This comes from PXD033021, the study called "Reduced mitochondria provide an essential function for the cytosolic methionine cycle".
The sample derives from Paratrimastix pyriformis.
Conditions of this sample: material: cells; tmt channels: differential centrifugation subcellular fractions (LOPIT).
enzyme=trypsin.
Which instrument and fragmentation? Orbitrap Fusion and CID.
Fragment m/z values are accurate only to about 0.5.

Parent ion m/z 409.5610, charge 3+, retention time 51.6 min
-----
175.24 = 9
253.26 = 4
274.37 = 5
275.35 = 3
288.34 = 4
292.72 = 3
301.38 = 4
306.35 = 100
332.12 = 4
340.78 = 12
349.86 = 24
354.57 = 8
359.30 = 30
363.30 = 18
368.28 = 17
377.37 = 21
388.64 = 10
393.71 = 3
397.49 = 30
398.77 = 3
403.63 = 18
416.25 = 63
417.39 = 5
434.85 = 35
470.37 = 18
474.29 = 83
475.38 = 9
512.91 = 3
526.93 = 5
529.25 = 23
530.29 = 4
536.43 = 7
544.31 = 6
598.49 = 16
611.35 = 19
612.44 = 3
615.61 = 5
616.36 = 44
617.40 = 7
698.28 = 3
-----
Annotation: {"175.24": "y1 +R", "288.34": "y2 +I", "359.30": "y3 +A", "474.29": "y4 +D", "611.35": "y5 +H", "306.35": "y5 2+", "698.28": "y6 +S", "349.86": "y6 2+", "416.25": "b2 +[TMT6plex]-AD", "529.25": "b3 +L", "616.36": "b4 +S", "377.37": "b5 2+ +H", "434.85": "b6 2+ +D", "470.37": "b7 2+ +A", "526.93": "b8 2+ +I", "340.78": "y6-H2O 2+", "368.28": "b5-H2O 2+", "403.63": "precursor-H2O 3+", "417.39": "b2 iso1", "475.38": "y4 iso1", "530.29": "b3 iso1", "612.44": "y5 iso1", "617.40": "b4 iso1"}
Peptide call: [TMT6plex]-ADLSHDAIR (near certain)
Mods: a TMT 6/10/11-plex tag on the N-terminus
Calculated monoisotopic mass: 1225.6618 Da
Precursor mass error: -0.5 ppm
Backbone bonds with an ion: 7 of 8
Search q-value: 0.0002
Source protein: Ribosomal protein L28 (PAPYR_7201, A0ABQ8UG46)
Position in protein: 105-113
Organism: Paratrimastix pyriformis
Neutral mass: 1225.661 Da